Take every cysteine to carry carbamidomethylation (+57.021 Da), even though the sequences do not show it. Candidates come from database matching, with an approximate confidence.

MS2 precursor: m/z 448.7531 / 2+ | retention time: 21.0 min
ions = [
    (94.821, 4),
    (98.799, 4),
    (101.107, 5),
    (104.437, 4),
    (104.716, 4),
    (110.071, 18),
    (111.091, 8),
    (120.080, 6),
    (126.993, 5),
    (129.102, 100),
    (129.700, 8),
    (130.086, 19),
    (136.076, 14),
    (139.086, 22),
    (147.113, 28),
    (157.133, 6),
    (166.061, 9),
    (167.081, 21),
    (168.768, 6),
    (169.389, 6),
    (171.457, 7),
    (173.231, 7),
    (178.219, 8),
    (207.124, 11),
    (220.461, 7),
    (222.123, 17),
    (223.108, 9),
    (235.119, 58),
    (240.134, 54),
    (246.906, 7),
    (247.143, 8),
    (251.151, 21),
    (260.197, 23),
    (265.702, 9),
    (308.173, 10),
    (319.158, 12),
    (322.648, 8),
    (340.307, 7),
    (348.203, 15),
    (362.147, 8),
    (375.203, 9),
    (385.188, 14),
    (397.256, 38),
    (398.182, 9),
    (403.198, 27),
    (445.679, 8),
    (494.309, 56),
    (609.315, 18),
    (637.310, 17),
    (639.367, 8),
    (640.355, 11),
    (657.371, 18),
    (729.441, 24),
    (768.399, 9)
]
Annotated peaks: 101.11 K immonium, 110.07 H immonium, 129.10 y1-18, 130.09 y1-17, 136.08 Y immonium, 147.11 y1, 207.12 internal-PH-28, 222.12 b2-18, 223.11 b2-17, 235.12 internal-PH, 240.13 b2, 251.15 internal-HL, 260.20 y2, 319.16 b5(2+), 348.20 internal-PHL, 375.20 a3, 385.19 b3-18, 397.26 y3, 398.18 internal-YPH, 403.20 b3, 494.31 y4, 609.32 a5, 637.31 b5, 657.37 y5
Proposed peptide: [Gln->pyro-Glu]-QKYPHLK
Confidence: very strong, 99%
Intensity explained: 70% | Cleavages seen: 5 of 6 | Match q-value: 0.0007 | Precursor neutral mass: 895.492 Da | Residues whose order the peaks leave open: Q1-K2

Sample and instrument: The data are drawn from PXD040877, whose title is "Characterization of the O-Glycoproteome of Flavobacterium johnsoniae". The biological source of the sample is Flavobacterium johnsoniae UW101. Sample conditions: strain: UW101; extract: SDS-PAGE gel bands, trypsin digest. Digestion enzyme: trypsin. The mass spectrometer used for acquisition was Orbitrap Fusion Lumos.